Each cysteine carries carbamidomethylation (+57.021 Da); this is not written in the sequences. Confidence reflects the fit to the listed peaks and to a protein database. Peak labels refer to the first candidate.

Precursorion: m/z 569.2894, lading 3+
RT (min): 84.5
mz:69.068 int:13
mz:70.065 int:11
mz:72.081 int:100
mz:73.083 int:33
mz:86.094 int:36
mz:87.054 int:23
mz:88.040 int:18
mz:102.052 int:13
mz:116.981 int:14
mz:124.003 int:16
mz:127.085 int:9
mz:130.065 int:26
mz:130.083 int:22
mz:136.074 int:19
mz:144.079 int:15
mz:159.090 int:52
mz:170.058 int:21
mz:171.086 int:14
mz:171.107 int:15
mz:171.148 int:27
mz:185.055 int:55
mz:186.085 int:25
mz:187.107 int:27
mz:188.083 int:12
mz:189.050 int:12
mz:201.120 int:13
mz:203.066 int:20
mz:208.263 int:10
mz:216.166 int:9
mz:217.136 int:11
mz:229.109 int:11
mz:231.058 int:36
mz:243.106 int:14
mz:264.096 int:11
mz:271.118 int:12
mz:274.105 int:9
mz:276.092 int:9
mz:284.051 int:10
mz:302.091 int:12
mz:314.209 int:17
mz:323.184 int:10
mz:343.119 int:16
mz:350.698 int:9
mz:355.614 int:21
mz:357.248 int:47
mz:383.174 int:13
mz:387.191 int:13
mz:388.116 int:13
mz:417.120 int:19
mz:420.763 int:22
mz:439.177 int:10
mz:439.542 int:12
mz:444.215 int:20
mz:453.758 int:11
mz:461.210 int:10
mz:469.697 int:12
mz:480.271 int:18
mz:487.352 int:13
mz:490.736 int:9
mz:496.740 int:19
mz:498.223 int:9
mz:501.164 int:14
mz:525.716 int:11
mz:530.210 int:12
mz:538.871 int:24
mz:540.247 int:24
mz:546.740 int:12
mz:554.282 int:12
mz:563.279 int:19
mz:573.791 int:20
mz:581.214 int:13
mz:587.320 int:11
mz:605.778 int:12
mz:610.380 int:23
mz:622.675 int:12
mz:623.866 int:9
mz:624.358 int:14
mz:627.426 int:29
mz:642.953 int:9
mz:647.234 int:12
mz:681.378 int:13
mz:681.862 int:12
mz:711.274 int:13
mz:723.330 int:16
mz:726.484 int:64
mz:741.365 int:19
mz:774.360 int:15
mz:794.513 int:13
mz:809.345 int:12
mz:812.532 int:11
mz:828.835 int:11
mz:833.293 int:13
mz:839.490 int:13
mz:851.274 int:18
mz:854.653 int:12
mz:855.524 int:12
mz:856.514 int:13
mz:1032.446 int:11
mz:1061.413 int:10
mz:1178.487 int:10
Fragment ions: y3 (357.248), y5 (627.426), y5(2+) (314.209), y6 (726.484), y7 (855.524), b2 (231.058), b3 (302.091), b4 (417.120), b10 (1178.487), y1-17 (130.083), y5-17 (610.380), b6-18 (647.234), b7-18 (833.293), b9-18 (1061.413), a1 (88.040), a2 (203.066), a3 (274.105), precursor-18(3+) (563.279), immonium P (70.065), immonium V (72.081), immonium L/I (86.094), immonium W (159.090)
Potential peptides: {"DDADFTWEVVK[Carbamyl]PLK": "moderate", "DDADFTWEVVKPLK[Carbamyl]": "very weak"}
Neutral mass: 1704.846 Da

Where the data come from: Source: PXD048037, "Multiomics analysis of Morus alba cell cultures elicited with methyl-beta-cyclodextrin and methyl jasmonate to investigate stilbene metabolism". In terms of species, the sample is from Morus alba. Conditions of this sample: material: suspension culture cells; extract: total protein, phenol extraction, tryptic digest. Digestion was done with trypsin. Fragmentation by CID; spectra measured on 6550 iFunnel Q-TOF LC/MS.